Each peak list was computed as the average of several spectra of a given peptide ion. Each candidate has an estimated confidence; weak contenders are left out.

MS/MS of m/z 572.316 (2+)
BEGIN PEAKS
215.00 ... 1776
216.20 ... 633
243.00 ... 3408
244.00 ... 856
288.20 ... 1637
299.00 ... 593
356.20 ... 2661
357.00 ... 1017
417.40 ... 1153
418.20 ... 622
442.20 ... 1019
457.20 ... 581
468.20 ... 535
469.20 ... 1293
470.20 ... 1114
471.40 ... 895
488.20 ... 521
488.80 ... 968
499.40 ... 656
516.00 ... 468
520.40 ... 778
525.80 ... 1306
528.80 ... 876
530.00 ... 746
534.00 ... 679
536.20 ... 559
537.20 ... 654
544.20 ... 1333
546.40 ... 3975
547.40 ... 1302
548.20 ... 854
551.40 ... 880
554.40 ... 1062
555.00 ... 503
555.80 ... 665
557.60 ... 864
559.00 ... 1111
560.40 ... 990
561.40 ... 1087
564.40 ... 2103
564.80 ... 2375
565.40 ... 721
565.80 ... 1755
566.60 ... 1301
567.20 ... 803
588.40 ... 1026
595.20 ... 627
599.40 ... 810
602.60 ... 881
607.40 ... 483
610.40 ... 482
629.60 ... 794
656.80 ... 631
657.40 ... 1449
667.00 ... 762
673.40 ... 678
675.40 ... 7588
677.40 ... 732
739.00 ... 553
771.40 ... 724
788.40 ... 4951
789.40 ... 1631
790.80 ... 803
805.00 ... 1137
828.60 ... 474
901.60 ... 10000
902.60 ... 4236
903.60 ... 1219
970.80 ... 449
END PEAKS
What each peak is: [(288.20, "y2 +LR"), (417.40, "y3 +E"), (546.40, "y4 +E"), (675.40, "y5 +E"), (788.40, "y6 +L"), (901.60, "y7 +L"), (516.00, "y8++ +E"), (243.00, "b2 +IE"), (356.20, "b3 +L"), (469.20, "b4 +L"), (657.40, "y5-H2O"), (771.40, "y6-NH3"), (215.00, "a2"), (547.40, "y4 iso1"), (789.40, "y6 iso1"), (902.60, "y7 iso1")]
Peptide: IELLEEELR
Confidence: very high
Alternatives: none found
Share of listed intensity explained: 51%
Bonds covered: 7 of 8
Source protein: Desmoplakin-A (dspa, A0A8M2BID5)
Residues: 1072-1080
Taxon: Danio rerio

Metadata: The sample was taken from Danio rerio. Fragmented by CID. Low-resolution MS/MS; allow 0.5 m/z on fragment masses.